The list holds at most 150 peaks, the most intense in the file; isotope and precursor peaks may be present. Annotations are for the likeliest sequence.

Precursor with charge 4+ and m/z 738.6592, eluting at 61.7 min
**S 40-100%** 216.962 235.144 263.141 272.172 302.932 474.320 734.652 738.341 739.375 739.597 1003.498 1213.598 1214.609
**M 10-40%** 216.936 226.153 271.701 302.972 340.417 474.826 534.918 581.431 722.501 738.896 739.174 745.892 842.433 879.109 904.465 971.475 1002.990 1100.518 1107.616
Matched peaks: 722.501 -> y6 | 474.320 -> y8++ | 1107.616 -> b10 | 1002.990 -> b18++ | 474.826 -> y8++ isotope | 1003.498 -> b18++ isotope
Candidate: QLVARPDVVEMHDVTAQDPKLLVHLK (tentative, 60%)

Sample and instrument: This one is from Homo sapiens. The sample: strain: HEK293; material: cells; extract: FLAG immunoprecipitation. Enzyme used for proteolysis: trypsin. MS instrument: Q Exactive HF | fragmentation: HCD.